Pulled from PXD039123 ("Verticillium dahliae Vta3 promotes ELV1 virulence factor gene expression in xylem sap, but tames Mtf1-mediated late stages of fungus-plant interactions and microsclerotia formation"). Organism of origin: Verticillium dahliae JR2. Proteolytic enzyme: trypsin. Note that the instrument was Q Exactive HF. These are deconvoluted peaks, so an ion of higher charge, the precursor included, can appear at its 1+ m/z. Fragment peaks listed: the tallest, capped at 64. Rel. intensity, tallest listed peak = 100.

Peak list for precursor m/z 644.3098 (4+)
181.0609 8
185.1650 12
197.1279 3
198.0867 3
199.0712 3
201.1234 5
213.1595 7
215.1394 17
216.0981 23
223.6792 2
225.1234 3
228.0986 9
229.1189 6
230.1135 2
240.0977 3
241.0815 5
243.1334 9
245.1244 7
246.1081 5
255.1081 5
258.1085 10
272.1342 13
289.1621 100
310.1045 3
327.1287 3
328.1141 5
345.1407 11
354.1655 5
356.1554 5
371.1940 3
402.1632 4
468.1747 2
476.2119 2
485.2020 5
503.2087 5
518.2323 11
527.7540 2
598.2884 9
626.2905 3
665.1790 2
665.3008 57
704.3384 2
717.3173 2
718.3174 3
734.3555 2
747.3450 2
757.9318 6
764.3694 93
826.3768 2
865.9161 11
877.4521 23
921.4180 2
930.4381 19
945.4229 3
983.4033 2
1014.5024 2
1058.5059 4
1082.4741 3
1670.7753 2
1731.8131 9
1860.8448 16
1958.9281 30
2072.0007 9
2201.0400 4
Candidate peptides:
- TGSQEIVESSEREQHIVFNDNR (confidence 0.99)
PTMs: none | Elemental formula: C106H168N34O41 | Intensity explained: 84% | Protein match: NIMA-interacting protein TinC (BJF96_g4267, A0A2J8D4H3) | Protein's organism: Verticillium dahliae | Precursor neutral mass: 2573.210 Da
Fragment ions:
185.1650 → int. IV-CO
198.0867 → int. SQ-H2O
201.1234 → int. VE-CO
213.1595 → int. IV
215.1394 → int. EI-CO
216.0981 → int. SQ
225.1234 → int. EI-H2O
228.0986 → b3-H2O
229.1189 → int. VE
230.1135 → int. QE-CO
240.0977 → int. QE-H2O
243.1334 → int. EI
246.1081 → b3
258.1085 → int. QE
272.1342 → y2-NH3
289.1621 → y2
327.1287 → int. SQE-H2O
345.1407 → int. SQE
356.1554 → b4-H2O
371.1940 → int. QEI
402.1632 → int. GSQE
476.2119 → int. VFND
485.2020 → b5-H2O
503.2087 → b5
518.2323 → y4
598.2884 → b6-H2O
665.3008 → y5
734.3555 → y18+++
747.3450 → y6-NH3
764.3694 → y6
865.9161 → y14++
877.4521 → y7
921.4180 → y15-H2O++
930.4381 → y15++
1014.5024 → y8
1958.9281 → y16
2072.0007 → y17
2201.0400 → y18